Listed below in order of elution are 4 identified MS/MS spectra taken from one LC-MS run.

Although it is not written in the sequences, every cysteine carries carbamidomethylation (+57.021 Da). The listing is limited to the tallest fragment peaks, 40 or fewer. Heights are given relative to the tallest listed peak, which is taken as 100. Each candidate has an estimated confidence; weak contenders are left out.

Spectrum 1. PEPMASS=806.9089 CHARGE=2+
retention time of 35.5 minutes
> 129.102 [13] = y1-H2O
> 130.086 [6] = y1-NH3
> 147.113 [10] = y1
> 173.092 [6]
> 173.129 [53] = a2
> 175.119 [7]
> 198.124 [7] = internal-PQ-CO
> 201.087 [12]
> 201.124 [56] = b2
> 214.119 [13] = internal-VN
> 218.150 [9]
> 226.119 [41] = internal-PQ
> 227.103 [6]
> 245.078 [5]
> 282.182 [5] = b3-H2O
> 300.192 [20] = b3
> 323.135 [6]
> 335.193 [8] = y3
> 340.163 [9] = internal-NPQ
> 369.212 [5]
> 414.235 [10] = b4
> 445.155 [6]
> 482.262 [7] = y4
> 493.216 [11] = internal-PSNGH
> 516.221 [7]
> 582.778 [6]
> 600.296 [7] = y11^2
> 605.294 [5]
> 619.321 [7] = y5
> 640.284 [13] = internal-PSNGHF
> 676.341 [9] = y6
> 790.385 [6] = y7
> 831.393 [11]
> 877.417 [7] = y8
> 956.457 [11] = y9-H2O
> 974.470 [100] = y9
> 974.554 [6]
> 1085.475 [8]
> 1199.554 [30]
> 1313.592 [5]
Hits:
#1 SLVNPQPSNGHFSTK	almost certain

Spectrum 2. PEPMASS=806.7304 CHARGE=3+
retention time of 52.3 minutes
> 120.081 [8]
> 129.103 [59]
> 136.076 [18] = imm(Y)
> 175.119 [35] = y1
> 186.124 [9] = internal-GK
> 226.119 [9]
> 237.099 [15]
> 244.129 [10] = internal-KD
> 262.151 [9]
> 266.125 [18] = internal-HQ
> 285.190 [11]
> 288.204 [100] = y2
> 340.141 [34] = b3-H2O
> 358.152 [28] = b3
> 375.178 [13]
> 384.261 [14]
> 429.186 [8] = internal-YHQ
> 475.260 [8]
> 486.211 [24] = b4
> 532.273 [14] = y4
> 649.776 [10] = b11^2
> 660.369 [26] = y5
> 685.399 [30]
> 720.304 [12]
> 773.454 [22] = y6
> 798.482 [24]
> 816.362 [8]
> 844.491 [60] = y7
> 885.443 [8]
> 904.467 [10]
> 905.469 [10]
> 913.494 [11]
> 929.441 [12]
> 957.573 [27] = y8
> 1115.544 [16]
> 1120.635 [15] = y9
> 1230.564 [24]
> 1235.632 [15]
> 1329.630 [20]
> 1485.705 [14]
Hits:
#1 GYHQYAYDGKDYIALKEDLR	almost certain

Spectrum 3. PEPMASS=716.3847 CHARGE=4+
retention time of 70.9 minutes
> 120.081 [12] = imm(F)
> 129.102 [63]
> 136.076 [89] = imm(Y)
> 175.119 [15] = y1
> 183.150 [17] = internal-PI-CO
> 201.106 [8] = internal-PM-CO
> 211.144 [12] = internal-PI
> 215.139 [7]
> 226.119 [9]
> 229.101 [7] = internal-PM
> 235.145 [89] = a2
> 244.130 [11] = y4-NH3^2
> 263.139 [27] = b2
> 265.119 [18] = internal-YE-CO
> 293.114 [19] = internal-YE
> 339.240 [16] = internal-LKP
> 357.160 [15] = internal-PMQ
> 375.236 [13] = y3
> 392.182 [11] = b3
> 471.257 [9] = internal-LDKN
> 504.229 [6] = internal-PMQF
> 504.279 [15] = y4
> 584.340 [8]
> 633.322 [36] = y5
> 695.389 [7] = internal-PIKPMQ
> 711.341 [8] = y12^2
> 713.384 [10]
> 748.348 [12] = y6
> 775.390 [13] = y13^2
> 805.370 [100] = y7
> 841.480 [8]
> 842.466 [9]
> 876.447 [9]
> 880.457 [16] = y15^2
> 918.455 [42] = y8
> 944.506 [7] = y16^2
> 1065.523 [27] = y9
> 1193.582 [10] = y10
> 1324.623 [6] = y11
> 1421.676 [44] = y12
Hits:
#1 VYELDKNLKPIKPMQFLGDEETVR	almost certain

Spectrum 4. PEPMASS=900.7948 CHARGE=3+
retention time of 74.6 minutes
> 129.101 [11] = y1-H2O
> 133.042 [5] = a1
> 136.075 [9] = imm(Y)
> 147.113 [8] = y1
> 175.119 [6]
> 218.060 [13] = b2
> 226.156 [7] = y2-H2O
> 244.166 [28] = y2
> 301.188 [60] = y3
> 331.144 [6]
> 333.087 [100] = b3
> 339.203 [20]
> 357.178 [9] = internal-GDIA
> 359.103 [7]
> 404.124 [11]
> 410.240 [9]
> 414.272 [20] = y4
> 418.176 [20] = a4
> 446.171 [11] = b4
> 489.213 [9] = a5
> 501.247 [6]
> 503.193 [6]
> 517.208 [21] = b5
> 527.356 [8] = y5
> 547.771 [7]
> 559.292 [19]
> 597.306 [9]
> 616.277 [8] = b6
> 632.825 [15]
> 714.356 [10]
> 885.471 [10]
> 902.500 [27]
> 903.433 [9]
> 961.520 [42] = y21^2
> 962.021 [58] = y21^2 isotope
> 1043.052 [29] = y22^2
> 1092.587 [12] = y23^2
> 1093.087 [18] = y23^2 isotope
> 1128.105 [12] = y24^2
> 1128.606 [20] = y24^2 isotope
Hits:
#1 CGDIAVYPSGNARPTGGAGAVAMLIGPK	highly likely

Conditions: The sample was sourced from Homo sapiens. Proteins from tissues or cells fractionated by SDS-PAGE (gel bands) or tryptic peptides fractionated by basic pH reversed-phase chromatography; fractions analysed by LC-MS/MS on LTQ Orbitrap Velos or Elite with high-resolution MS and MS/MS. Experimental condition: clinical group: histologically normal; time: fetal; material: liver; extract: basic reversed-phase peptide fractionation; method: basic reversed-phase fractionation, LTQ Orbitrap Elite; fraction: 19. The method of fragmentation was HCD.